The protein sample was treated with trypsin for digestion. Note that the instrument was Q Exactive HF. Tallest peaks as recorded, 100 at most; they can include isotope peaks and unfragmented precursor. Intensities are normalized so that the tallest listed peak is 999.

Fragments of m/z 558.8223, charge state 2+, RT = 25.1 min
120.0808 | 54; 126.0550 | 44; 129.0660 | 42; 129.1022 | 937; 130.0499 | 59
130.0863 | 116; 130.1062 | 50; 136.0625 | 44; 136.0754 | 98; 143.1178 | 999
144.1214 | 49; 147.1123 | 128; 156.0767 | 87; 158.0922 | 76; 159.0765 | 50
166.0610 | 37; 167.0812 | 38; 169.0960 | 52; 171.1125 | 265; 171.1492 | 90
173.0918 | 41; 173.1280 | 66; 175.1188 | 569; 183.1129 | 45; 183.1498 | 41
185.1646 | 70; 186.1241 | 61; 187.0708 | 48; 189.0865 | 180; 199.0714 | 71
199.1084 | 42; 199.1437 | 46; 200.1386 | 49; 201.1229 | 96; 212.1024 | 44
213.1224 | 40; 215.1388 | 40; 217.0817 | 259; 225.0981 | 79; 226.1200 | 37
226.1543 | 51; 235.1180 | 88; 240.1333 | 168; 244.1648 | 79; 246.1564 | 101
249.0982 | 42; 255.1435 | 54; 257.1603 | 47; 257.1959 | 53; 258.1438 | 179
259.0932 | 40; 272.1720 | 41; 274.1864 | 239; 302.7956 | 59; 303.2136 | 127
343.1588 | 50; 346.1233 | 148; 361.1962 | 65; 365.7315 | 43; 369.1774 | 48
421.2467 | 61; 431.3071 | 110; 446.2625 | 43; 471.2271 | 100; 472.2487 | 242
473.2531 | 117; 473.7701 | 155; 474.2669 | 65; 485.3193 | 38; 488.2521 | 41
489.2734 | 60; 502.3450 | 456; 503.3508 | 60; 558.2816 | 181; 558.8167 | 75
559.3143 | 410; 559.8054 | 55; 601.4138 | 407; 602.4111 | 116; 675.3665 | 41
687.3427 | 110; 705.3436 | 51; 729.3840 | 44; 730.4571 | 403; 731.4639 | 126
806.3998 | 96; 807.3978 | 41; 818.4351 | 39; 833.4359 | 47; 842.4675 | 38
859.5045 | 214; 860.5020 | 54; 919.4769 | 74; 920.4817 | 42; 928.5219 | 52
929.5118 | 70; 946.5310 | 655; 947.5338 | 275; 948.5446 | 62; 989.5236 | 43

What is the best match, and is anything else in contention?
  GISEEVAKKR | very strong

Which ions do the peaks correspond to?
143.12 = a2 | 946.53 = y8 | 175.12 = y1 | 502.35 = y4 | 601.41 = y5 | 730.46 = y6 | 947.53 = y8 iso1 | 171.11 = b2 | 217.08 = internal-SE | 859.50 = y7 | 189.09 = internal-SE-CO | 258.14 = b3 | 240.13 = b3-H2O | 473.77 = y8++ | 346.12 = internal-SEE | 303.21 = y2 | 731.46 = y6 iso1 | 431.31 = y3 | 201.12 = internal-IS | 158.09 = y1-NH3 | 199.07 = internal-SE-H2O | 929.51 = y8-NH3 | 173.13 = internal-IS-CO | 948.54 = y8 iso2 | 421.25 = y7-H2O++ | 503.35 = y4 iso1 | 860.50 = y7 iso1 | 257.20 = internal-KK | 928.52 = y8-H2O | 144.12 = a2 iso1 | 200.14 = internal-AK | 369.18 = b4-H2O | 183.11 = internal-IS-H2O | 365.73 = y6++ | 259.09 = internal-EE | 485.32 = y4-NH3 | 842.47 = y7-NH3

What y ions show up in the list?
y1, y2, y3, y4, y5, y6, y7 and y8.

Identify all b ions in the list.
b2 and b3.

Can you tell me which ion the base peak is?
The peak at m/z 143.1178 belongs to a2, i.e. the first 2 residues (GI), charge 1+, minus CO.